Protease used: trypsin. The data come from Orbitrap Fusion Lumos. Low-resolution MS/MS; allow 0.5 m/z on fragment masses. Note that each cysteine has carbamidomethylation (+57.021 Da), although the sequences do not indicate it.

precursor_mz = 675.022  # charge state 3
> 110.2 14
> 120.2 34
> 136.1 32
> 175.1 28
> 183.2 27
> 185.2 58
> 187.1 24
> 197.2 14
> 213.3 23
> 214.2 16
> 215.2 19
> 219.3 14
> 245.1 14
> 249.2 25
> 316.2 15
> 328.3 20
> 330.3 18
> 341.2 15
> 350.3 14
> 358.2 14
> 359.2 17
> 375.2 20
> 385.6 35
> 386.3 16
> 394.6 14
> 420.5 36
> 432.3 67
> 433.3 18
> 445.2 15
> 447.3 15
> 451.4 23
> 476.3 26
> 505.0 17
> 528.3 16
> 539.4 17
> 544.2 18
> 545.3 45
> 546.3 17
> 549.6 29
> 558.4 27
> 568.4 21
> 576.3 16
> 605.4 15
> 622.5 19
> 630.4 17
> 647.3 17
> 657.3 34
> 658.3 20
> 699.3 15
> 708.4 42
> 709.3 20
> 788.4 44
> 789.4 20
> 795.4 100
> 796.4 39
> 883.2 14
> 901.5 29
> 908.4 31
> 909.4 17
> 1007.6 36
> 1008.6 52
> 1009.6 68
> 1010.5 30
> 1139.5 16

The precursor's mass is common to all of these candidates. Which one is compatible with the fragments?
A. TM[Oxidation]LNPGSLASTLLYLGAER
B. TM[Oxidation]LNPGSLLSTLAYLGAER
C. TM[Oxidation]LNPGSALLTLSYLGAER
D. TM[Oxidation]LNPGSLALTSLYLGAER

C

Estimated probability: 99%
Peak assignments:
mz,ion
136.1,Y immonium
175.1,y1+
249.2,b2+
358.2,y3-NH3+
375.2,y3+
432.3,y4+
433.3,y4+ isotope
451.4,b9++
476.3,b4+
528.3,y5-NH3+
545.3,y5+
546.3,y5+ isotope
558.4,b11++
630.4,b6+
699.3,b7-H2O+
708.4,y6+
709.3,y6+ isotope
788.4,b8+
789.4,b8+ isotope
795.4,y7+
901.5,b9+
908.4,y8+
909.4,y8+ isotope
1009.6,y9+
1010.5,y9+ isotope